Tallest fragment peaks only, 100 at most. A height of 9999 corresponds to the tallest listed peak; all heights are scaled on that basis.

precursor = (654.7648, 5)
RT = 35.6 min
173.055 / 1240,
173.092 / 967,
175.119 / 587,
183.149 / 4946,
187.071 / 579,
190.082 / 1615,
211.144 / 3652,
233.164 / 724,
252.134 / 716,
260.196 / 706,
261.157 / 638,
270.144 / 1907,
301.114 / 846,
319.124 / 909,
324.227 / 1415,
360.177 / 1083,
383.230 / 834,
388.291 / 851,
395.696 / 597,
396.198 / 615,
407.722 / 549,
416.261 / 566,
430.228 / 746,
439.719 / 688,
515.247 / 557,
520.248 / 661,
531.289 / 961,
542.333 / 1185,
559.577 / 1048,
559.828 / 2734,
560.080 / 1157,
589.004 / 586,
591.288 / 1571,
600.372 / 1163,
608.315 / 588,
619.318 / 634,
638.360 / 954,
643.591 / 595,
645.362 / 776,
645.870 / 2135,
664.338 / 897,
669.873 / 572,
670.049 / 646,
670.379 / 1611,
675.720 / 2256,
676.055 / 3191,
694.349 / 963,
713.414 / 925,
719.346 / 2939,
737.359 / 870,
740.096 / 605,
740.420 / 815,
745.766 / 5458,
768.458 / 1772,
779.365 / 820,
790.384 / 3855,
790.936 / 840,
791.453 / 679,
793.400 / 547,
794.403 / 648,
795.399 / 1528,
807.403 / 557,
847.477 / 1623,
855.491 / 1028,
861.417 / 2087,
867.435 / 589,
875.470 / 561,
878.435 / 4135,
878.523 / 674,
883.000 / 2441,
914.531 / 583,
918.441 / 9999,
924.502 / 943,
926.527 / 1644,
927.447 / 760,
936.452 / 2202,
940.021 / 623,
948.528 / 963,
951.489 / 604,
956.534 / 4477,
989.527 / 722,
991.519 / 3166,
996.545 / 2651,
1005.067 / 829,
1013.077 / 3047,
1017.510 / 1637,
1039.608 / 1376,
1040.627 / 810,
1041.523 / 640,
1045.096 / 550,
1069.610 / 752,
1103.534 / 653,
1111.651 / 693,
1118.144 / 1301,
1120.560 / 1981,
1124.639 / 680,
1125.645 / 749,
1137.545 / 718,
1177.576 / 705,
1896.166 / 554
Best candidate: EAISHAQAAGVPIIFAINKVDKPNANPDKIK, probability 99%
Calculated monoisotopic mass: 3268.7932 Da | Mass error: -1.7 ppm | Bonds covered: 15 of 30 | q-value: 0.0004 | Protein: Translation initiation factor IF-2 (infB, A5FJF9) | Measured neutral mass: 3268.788 Da | Order taken from the database: E1-Q7, A8-G10, N18-K19, V20-D21, P23-N26, P27-D28, I30-K31
Peak identities:
* 260.196 = y2
* 388.291 = y3
* 600.372 = y5
* 996.545 = y9
* 1124.639 = y10
* 669.873 = y12++
* 790.936 = y14++
* 847.477 = y15++
* 883.000 = y16++
* 589.004 = y16+++
* 956.534 = y17++
* 1013.077 = y18++
* 675.720 = y18+++
* 1069.610 = y19++
* 713.414 = y19+++
* 1118.144 = y20++
* 745.766 = y20+++
* 737.359 = b7
* 936.452 = b10
* 520.248 = b5-H2O
* 591.288 = b6-H2O
* 719.346 = b7-H2O
* 360.177 = b7-H2O++
* 790.384 = b8-H2O
* 395.696 = b8-H2O++
* 861.417 = b9-H2O
* 918.441 = b10-H2O
* 1017.510 = b11-H2O
* 173.092 = a2
* 183.149 = int(PI-CO)
* 211.144 = int(PI)
* 233.164 = int(IF-CO)
* 261.157 = int(IF)
* 324.227 = int(PII)
* 542.333 = int(PIIFA)
* 396.198 = b8-H2O++ isotope
* 676.055 = y18+++ isotope
* 1125.645 = y10 isotope

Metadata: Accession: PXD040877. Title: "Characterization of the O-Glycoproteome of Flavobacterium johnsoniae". The sample under study is from Flavobacterium johnsoniae UW101. Sample details: strain: UW101; extract: SDS-PAGE gel bands, trypsin digest. Digest: trypsin. The peptides were measured on Orbitrap Fusion Lumos.